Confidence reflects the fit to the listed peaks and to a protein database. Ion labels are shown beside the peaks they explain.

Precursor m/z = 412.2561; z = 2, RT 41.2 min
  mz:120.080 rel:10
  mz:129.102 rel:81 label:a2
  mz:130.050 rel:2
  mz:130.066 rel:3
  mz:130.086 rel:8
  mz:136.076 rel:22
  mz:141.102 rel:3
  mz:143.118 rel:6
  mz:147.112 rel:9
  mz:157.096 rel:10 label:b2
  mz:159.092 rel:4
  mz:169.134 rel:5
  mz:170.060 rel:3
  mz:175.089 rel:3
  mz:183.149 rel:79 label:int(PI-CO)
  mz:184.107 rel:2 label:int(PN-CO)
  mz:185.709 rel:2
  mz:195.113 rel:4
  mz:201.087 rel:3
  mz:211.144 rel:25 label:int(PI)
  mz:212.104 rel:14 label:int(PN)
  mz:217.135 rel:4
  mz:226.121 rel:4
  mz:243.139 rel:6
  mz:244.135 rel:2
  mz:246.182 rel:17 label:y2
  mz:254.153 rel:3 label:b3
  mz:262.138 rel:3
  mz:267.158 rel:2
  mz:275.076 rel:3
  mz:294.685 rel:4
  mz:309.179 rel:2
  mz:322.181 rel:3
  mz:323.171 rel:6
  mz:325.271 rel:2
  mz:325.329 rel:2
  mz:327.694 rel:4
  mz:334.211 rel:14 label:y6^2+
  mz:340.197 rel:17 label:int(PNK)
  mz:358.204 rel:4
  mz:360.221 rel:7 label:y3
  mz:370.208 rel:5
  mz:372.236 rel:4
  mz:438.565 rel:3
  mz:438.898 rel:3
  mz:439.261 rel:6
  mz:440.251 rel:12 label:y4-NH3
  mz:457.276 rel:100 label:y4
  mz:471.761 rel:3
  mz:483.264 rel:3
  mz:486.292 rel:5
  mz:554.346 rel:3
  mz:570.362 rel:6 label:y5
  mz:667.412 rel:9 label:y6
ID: GVPIPNKV
Match probability: 98%
Mods: none
Calculated mass: 822.4963 Da
Matched intensity: 69%
Bonds covered: 5 of 7
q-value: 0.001
Protein match: Alpha-2-macroglobulin (A2M, P01023)
Protein's organism: Homo sapiens
Specificity: one end was not made by the enzyme

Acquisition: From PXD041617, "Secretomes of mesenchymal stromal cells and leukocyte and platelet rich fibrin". The sample was sourced from Homo sapiens. Recorded for this sample: material: L-PRF conditioned medium; extract: conditioned medium, 3 kDa ultrafiltration. Digestion protease: trypsin. Mass spectrometer: LTQ Orbitrap Elite. Fragmentation method: HCD.